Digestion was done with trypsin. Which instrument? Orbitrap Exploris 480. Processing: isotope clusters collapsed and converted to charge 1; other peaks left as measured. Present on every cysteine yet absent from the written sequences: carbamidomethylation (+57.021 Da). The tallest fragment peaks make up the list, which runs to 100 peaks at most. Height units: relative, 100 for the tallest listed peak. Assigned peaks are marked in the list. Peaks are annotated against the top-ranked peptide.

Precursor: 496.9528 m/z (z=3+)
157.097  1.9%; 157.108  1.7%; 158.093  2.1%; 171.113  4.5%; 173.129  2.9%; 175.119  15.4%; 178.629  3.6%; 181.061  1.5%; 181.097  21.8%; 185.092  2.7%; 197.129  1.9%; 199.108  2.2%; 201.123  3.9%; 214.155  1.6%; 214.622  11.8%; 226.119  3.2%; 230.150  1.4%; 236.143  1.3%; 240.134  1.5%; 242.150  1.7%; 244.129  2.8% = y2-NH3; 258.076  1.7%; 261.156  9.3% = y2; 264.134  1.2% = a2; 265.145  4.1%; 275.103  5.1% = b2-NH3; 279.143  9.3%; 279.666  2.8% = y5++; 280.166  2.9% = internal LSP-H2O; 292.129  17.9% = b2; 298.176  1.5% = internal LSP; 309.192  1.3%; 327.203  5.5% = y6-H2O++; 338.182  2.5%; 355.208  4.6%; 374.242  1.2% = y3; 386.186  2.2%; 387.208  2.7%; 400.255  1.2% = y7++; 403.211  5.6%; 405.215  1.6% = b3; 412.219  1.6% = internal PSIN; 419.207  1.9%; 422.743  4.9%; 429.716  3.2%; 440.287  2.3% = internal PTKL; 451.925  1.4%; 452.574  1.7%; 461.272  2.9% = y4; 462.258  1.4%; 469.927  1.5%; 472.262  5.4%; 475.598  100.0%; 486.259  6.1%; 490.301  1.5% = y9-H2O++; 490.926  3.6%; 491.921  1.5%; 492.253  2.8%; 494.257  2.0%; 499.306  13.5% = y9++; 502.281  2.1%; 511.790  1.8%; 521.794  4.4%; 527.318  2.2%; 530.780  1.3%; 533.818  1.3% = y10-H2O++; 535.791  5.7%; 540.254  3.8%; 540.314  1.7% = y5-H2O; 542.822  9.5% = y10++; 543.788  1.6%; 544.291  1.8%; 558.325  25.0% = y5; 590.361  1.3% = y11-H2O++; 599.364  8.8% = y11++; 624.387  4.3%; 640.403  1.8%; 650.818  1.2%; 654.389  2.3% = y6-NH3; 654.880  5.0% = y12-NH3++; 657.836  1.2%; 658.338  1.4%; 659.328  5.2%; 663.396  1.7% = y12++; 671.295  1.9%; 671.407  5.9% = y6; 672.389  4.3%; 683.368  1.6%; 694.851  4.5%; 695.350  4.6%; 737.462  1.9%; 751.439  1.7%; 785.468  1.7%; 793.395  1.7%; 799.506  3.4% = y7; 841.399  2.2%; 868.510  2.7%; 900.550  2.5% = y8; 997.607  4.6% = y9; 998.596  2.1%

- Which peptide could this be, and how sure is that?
  YQLSPTKLPSINK (99%)